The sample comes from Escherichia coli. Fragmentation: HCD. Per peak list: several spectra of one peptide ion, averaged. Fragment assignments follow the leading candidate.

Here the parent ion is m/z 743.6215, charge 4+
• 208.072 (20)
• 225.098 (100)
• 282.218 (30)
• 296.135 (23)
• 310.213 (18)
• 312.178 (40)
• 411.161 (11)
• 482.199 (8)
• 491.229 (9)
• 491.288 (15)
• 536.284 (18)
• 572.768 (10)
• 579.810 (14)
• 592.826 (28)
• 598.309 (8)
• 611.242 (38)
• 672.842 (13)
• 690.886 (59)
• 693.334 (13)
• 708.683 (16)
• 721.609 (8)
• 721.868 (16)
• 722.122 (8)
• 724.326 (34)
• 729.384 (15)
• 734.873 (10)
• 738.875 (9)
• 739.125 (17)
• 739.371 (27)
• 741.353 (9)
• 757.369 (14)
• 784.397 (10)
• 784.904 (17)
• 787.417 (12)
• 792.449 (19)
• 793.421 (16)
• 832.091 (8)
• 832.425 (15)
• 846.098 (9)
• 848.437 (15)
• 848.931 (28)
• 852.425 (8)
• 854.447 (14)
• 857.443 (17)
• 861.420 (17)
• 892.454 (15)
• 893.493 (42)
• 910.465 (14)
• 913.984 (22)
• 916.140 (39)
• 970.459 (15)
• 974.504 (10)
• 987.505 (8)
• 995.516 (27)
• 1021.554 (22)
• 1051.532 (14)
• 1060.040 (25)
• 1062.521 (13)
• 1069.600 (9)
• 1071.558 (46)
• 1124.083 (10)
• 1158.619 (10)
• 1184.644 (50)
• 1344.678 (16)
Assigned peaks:
* 225.10 = b2
* 296.14 = b3
* 411.16 = b4
* 482.20 = b5
* 491.29 = y5
* 572.77 = b10 2+
* 579.81 = y11 2+
* 611.24 = b6
* 672.84 = y13 2+
* 693.33 = b12 2+
* 721.87 = y26 4+
* 722.12 = y26 4+ isotope
* 724.33 = b7
* 729.38 = y14 2+
* 739.13 = precursor-H2O 4+
* 739.37 = precursor-NH3 4+
* 784.90 = y15-H2O 2+
* 792.45 = y8
* 848.93 = y16-H2O 2+
* 852.43 = b8
* 854.45 = y23 3+
* 893.49 = y9
* 1021.55 = y10
* 1051.53 = y19-H2O 2+
* 1158.62 = y11
* 1344.68 = y13
Candidates: {"SHADAELKEYLQQ(+0.98)LGEHQTTSIGSSLK": "65%", "SHADAELKEYLQ(+0.98)QLGEHQTTSIGSSLK": "30%"}
Protein: 3'(2'),5'-bisphosphate nucleotidase CysQ (cysQ, P22255)
Position in protein: 157-183
Organism: Escherichia coli